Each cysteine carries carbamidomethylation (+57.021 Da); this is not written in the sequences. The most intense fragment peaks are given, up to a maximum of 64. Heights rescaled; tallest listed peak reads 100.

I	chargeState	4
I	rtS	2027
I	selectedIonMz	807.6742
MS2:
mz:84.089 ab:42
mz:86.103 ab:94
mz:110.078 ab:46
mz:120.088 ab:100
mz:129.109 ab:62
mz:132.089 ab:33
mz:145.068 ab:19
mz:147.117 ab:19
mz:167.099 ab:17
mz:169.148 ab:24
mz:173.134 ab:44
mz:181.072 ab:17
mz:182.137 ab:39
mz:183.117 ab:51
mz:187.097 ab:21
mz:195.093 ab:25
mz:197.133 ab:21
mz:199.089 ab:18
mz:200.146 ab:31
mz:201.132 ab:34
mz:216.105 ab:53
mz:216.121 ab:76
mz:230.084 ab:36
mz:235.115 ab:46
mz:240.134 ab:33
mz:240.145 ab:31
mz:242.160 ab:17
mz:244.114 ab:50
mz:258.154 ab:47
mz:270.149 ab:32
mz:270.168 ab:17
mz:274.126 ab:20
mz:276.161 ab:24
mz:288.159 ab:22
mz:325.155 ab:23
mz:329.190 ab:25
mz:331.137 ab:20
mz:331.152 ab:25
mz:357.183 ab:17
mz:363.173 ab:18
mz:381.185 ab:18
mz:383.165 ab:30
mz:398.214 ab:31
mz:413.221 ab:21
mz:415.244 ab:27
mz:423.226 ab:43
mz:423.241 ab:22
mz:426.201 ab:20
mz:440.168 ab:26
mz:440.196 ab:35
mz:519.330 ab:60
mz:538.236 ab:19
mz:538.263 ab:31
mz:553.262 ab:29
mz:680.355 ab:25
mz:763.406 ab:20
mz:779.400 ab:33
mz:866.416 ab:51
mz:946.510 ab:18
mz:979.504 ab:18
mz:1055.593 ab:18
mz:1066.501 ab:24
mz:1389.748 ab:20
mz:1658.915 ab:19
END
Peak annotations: y1 +K 147.117, y2 +E 276.161, y3 +F 423.226, y4 +D 538.263, y7 +GAL 779.400, y8 +S 866.416, y9 +L 979.504, y10 +S 1066.501, b8 2+ 398.214, y2-H2O 258.154, y7-H2O 2+ 381.185, b3-H2O 325.155, b4-NH3 383.165, b5-NH3 440.168, b6-NH3 553.262, b7-H2O 680.355, b17-H2O 1658.915, a2 200.146, SLS-H2O internal 270.149, SLS internal 288.159, GALD internal 357.183
Candidates:
* QVDGGLKPVFALGHSLGEVSAVSLSGALDFEK (90%)
Mods: none
Elemental formula: C145H231N37O46
Calculated mass: 3226.6874 Da
Mass error: -6.1 ppm
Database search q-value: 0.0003
Protein: Malonyl CoA-acyl carrier protein transacylase (BIZ48_06690, A0A0J8H7Z8)
Residues: 78-109
Taxon: Helicobacter pylori
Measured neutral mass: 3226.668 Da
Residues the ladder does not order: Q1-P8, V9-V22, G26-L28

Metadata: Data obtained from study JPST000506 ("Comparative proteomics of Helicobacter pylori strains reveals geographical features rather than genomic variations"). Sample conditions: organism: Helicobacter pylori. Protein digestion was performed with trypsin.